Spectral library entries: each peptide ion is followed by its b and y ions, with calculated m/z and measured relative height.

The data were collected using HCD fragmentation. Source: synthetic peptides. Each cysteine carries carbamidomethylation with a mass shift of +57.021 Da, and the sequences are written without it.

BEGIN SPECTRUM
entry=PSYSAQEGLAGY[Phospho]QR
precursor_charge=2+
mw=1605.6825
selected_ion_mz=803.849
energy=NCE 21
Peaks
175.12   11% (y1); 185.09   5% (b2); 303.18   9% (y2); 348.16   21% (b3); 435.19   19% (b4); 506.22   17% (b5); 546.21   9% (y3); 603.23   93% (y4); 634.28   44% (b6); 674.27   88% (y5);
711.81   42% (y12^2); 755.32   27% (y13^2); 763.33   56% (b7); 787.35   26% (y6); 820.35   11% (b8); 844.37   100% (y7); 933.43   48% (b9); 973.41   40% (y8); 1004.47   59% (b10); 1101.47   33% (y9);
1172.51   31% (y10); 1432.58   7% (b13)
END SPECTRUM

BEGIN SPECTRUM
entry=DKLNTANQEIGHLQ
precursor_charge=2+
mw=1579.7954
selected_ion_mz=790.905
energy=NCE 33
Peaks
147.08   66% (y1); 244.13   97% (b2); 260.16   56% (y2); 357.21   80% (b3); 397.22   58% (y3); 454.24   100% (y4); 471.26   21% (b4); 507.75   5% (b9^2); 567.32   44% (y5); 572.30   12% (b5);
643.34   15% (b6); 661.33   58% (b12^2); 696.37   22% (y6); 717.87   14% (b13^2); 733.39   7% (y13^2); 757.38   8% (b7); 824.43   16% (y7); 885.44   6% (b8); 938.47   33% (y8); 1009.51   26% (y9);
1014.49   12% (b9); 1110.55   29% (y10); 1127.57   12% (b10); 1184.59   22% (b11); 1224.60   33% (y11); 1321.65   8% (b12); 1337.68   14% (y12)
END SPECTRUM

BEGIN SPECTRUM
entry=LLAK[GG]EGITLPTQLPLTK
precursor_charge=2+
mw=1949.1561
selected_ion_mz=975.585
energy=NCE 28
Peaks
147.11   2% (y1); 227.18   8% (b2); 248.16   7% (y2); 298.21   3% (b3); 361.24   2% (y3); 458.30   70% (y4); 540.35   23% (b4); 571.38   11% (y5); 641.39   1% (y12^2); 669.39   30% (b5);
699.44   5% (y6); 726.41   9% (b6); 746.94   2% (b13^2); 826.98   23% (y14^2); 839.50   32% (b7); 862.50   28% (y15^2); 897.54   100% (y8); 919.04   12% (y16^2); 940.55   15% (b8); 1010.62   28% (y9);
1053.63   41% (b9); 1111.67   66% (y10); 1150.68   2% (b10); 1224.76   11% (y11); 1281.78   58% (y12); 1379.79   6% (b12); 1410.82   44% (y13); 1492.87   19% (b13); 1652.96   2% (y14)
END SPECTRUM

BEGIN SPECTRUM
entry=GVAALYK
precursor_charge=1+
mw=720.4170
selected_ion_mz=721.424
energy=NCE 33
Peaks
147.11   20% (y1); 157.10   11% (b2); 228.13   74% (b3); 299.17   100% (b4); 310.18   75% (y2); 412.26   34% (b5); 423.26   33% (y3); 494.30   21% (y4); 565.33   19% (y5); 575.32   7% (b6)
END SPECTRUM

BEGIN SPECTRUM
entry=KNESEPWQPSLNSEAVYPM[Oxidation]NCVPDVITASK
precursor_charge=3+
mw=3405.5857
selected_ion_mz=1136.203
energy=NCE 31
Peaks
147.11   8% (y1); 234.14   20% (y2); 243.15   2% (b2); 305.18   13% (y3); 372.19   7% (b3); 406.23   39% (y4); 459.22   3% (b4); 519.31   16% (y5); 588.26   41% (b5); 592.27   2% (b10^2);
618.38   16% (y6); 675.82   4% (y12^2); 685.32   4% (b6); 724.35   65% (y13^2); 749.35   3% (b13^2); 805.88   22% (y14^2); 813.87   3% (b14^2); 830.46   100% (y8); 849.39   8% (b15^2); 871.39   15% (b7);
890.93   2% (y16^2); 898.93   3% (b16^2); 929.53   13% (y9); 999.45   60% (b8); 1089.56   9% (y10); 1096.51   2% (b9); 1183.54   4% (b10); 1203.60   16% (y11); 1296.62   5% (b11); 1350.64   6% (y12);
1447.69   42% (y13); 1610.76   9% (y14); 1626.74   3% (b14); 1780.86   3% (y16); 1796.84   5% (b16); 1959.91   3% (b17)
END SPECTRUM

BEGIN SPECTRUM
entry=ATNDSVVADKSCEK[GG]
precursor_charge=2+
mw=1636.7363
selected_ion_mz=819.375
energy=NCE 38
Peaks
173.09   30% (b2); 261.16   62% (y1); 287.14   8% (b3); 390.20   20% (y2); 402.16   22% (b4); 489.19   20% (b5); 550.23   35% (y3); 588.26   7% (b6); 637.26   45% (y4); 765.36   40% (y5);
880.38   43% (y6); 951.42   100% (y7); 1050.49   94% (y8); 1149.56   22% (y9); 1236.59   13% (y10)
END SPECTRUM

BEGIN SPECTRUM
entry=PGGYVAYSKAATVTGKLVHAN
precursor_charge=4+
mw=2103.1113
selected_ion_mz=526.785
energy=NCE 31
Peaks
133.06   63% (y1); 155.08   33% (b2); 204.10   60% (y2); 212.10   27% (b3); 277.16   4% (y5^2); 341.16   57% (y3); 341.21   8% (y6^2); 369.72   19% (y7^2); 375.17   66% (b4); 420.24   46% (y8^2);
437.26   10% (y13^3); 440.23   26% (y4); 466.27   16% (y14^3); 469.77   13% (y9^2); 474.23   83% (b5); 497.75   11% (b10^2); 520.30   12% (y10^2); 520.62   26% (y15^3); 533.27   15% (b11^2); 544.30   21% (y16^3);
545.27   100% (b6); 553.31   50% (y5); 555.64   14% (b17^3); 555.82   21% (y11^2); 577.32   25% (y17^3); 583.80   13% (b12^2); 588.66   23% (b18^3); 591.34   53% (y12^2); 631.68   18% (y18^3); 634.35   36% (b19^3);
650.69   22% (y19^3); 655.38   33% (y13^2); 658.03   12% (b20^3); 669.69   83% (y20^3); 681.40   11% (y6); 683.85   12% (b14^2); 698.90   46% (y14^2); 708.34   33% (b7); 712.36   6% (b15^2); 738.43   42% (y7);
776.41   8% (b16^2); 780.43   30% (y15^2); 795.37   10% (b8); 815.95   40% (y16^2); 839.47   39% (y8); 865.48   11% (y17^2); 882.49   3% (b18^2); 923.46   5% (b9); 938.54   9% (y9); 1039.59   8% (y10);
1110.63   4% (y11); 1181.66   3% (y12)
END SPECTRUM

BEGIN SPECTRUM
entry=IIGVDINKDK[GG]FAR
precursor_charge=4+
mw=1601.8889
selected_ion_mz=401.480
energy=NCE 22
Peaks
175.12   1% (y1); 227.18   19% (b2); 246.16   4% (y2); 284.20   2% (b3); 318.18   2% (y4^2); 369.21   3% (y8^3); 383.27   2% (b4); 393.22   7% (y3); 407.55   1% (y9^3); 439.75   10% (y6^2);
440.57   8% (y10^3); 459.58   13% (y11^3); 496.77   51% (y7^2); 497.28   39% (y12^3); 498.29   18% (b5); 553.31   21% (y8^2); 610.82   100% (y9^2); 635.36   2% (y4); 660.36   13% (y10^2); 688.87   26% (y11^2);
750.39   4% (y5); 992.53   2% (y7)
END SPECTRUM

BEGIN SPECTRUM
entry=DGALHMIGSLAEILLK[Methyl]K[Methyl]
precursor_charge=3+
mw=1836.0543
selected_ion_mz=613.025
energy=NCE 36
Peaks
161.13   32% (y1); 173.06   20% (b2); 244.09   33% (b3); 303.24   26% (y2); 416.32   30% (y3); 494.24   30% (b5); 521.85   19% (y9^2); 529.41   100% (y4); 550.36   21% (y10^2); 606.90   31% (y11^2);
625.28   25% (b6); 642.49   68% (y5); 672.42   27% (y12^2); 740.95   70% (y13^2); 771.53   87% (y6); 842.57   96% (y7); 882.41   80% (b9); 1099.71   29% (y10); 1212.79   19% (y11)
END SPECTRUM

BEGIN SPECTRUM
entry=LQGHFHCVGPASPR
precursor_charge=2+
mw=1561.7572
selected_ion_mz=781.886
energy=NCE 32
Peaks
175.12   10% (y1); 242.15   11% (b2); 272.17   19% (y2); 359.20   12% (y3); 436.23   25% (b4); 490.74   11% (y9^2); 527.29   16% (y5); 583.30   21% (b5); 584.32   59% (y6); 632.80   17% (y11^2);
661.31   41% (y12^2); 683.38   24% (y7); 720.36   15% (b6); 725.34   13% (y13^2); 843.41   65% (y8); 880.39   13% (b7); 979.46   8% (b8); 980.47   100% (y9); 1036.48   12% (b9); 1127.54   67% (y10);
1321.62   19% (y12)
END SPECTRUM

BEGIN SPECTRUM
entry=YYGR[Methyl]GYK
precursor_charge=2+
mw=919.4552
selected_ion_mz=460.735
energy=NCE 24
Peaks
147.11   20% (y1); 297.67   2% (y5^2); 310.18   2% (y2); 327.13   14% (b2); 367.20   3% (y3); 379.20   28% (y6^2); 537.31   1% (y4); 554.27   2% (b4); 594.34   100% (y5); 611.29   5% (b5);
757.40   52% (y6); 774.36   38% (b6)
END SPECTRUM

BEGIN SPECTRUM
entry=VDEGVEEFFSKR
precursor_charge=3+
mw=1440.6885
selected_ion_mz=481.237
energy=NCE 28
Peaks
175.12   4% (y1); 215.10   25% (b2); 303.21   2% (y2); 342.70   4% (y5^2); 344.15   2% (b3); 390.25   8% (y3); 401.17   5% (b4); 407.22   3% (y6^2); 471.74   13% (y7^2); 521.27   8% (y8^2);
537.31   12% (y4); 549.78   41% (y9^2); 614.30   59% (y10^2); 671.82   100% (y11^2); 684.38   14% (y5); 813.43   13% (y6); 942.47   20% (y7); 1041.54   1% (y8); 1098.56   4% (y9)
END SPECTRUM

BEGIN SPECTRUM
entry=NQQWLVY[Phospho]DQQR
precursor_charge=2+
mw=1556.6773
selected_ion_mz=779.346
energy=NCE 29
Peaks
175.12   13% (y1); 243.11   39% (b2); 303.18   2% (y2); 371.17   41% (b3); 431.24   17% (y3); 501.23   2% (y7^2); 546.26   12% (y4); 557.25   23% (b4); 594.27   2% (y8^2); 670.33   9% (b5);
769.40   2% (b6); 789.29   67% (y5); 888.36   67% (y6); 1001.45   100% (y7); 1187.52   72% (y8); 1315.58   5% (y9)
END SPECTRUM